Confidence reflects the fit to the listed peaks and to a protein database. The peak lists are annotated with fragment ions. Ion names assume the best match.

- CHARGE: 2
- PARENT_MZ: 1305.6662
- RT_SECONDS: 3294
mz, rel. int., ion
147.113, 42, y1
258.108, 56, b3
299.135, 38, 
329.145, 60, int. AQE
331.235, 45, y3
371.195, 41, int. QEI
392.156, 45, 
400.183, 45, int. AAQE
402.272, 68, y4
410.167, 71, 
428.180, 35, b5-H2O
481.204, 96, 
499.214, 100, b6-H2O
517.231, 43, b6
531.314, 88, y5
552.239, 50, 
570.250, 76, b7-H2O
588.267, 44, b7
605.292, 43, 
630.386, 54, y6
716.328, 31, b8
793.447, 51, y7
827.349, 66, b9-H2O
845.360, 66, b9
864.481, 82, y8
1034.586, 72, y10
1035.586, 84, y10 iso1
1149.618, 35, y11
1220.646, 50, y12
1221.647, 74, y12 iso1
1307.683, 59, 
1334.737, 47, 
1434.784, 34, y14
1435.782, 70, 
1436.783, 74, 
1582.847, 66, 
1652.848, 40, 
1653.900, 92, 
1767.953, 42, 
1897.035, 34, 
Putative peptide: EAGSTAAQEIAFTIADGIAYVEAAIK
Assignment confidence: 0.99
PTMs: none
Explained intensity: 62%
Backbone bonds with an ion: 16 of 25
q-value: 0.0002
Measured neutral mass: 2609.318 Da

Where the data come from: Cleavage enzyme: trypsin. The fragmentation method was HCD, and the measurements were made on Q Exactive HF.